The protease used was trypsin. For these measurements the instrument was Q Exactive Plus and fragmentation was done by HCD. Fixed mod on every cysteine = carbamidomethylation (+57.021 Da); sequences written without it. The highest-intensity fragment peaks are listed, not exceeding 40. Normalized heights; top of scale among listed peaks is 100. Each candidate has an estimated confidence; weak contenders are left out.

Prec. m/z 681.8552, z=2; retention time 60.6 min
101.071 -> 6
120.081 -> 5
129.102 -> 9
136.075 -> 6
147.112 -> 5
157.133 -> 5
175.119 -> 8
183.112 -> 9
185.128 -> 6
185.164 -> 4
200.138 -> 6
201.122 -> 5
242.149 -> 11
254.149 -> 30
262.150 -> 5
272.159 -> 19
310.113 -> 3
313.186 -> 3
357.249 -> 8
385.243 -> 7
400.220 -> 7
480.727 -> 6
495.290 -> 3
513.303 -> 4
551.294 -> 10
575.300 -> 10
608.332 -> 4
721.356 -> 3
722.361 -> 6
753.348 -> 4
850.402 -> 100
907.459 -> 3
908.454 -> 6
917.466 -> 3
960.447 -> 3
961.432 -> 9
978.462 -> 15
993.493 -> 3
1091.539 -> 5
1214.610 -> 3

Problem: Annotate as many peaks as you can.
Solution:
175.119,y1 +R
551.294,y4 +TFQ
753.348,y6 +SD
850.402,y7 +P
978.462,y8 +Q
1091.539,y9 +L
201.122,b2 +LS
272.159,b3 +A
385.243,b4 +L
513.303,b5 +Q
960.447,y8-H2O
961.432,y8-NH3
480.727,y8-H2O++
183.112,b2-H2O
254.149,b3-H2O
495.290,b5-H2O
357.249,a4
157.133,internal AL-CO
185.128,internal AL
242.149,internal LQ
313.186,internal ALQ
400.220,internal SALQ
101.071,immonium Q
120.081,immonium F

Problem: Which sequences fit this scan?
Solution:
#1 LSALQPSDTFQR: confident, 99%

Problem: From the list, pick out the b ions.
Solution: b2, b3, b4 and b5.

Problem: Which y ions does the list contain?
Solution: y1, y4, y6, y7, y8 and y9.

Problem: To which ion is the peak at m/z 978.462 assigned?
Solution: m/z 978.462 is labelled y8, which refers to the last 8 residues (QPSDTFQR), charge 1+.